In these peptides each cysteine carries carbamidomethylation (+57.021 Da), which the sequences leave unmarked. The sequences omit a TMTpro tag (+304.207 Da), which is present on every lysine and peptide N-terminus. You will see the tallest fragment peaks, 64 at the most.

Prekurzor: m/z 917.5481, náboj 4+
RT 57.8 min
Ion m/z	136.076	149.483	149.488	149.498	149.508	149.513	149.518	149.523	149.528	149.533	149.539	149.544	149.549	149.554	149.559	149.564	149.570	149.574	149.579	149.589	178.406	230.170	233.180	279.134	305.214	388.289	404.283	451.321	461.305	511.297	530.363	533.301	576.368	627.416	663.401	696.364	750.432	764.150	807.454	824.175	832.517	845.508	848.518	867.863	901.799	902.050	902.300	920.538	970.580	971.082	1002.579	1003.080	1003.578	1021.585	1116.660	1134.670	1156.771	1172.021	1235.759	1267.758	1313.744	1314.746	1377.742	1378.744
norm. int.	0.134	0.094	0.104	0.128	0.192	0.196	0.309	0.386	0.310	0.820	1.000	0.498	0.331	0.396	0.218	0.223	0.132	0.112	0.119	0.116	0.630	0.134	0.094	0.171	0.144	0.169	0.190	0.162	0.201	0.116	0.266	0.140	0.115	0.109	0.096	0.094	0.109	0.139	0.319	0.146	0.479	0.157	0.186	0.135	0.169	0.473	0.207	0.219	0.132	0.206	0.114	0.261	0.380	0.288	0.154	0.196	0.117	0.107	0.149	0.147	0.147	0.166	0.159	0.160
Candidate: VTASSGITIPKPPKPPDKPLM(+15.99)PY (probable, 95%)
Modified residues: oxidation on M21; Bond coverage: 11 of 22; Protein: SWI/SNF-related matrix-associated actin-dependent regulator of chromatin subfamily E member 1 (SMARCE1, Q969G3); Location: 51-73; Measured neutral mass: 3666.163 Da; Order not fixed by the main ion series: T2-A3, P10-K11, P12-K14, P15-M21, P22-Y23
Peak annotations:
b11++	832.52
b8-H2O	1003.58
b6	807.45
b8	1021.59
y12++ iso1	1003.08
b7	920.54
y12-CH4SO++ iso1	971.08
b9	1134.67
b1	404.28
y2	279.13
y9-CH4SO iso1	1314.75
y9 iso1	1378.74
y9	1377.74
b9-H2O	1116.66
y9-CH4SO	1313.74
whole tag	305.21
b14+++	764.15
immonium Y	136.08
y12-CH4SO++	970.58
int PKPPK	1156.77
b3	576.37
y12++	1002.58
b5	750.43
int PKP	627.42
b4	663.40

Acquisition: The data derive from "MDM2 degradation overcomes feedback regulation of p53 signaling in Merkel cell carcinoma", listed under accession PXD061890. The material is from Homo sapiens. The proteins were cleaved with trypsin. Which instrument and fragmentation? Orbitrap Fusion Lumos and HCD.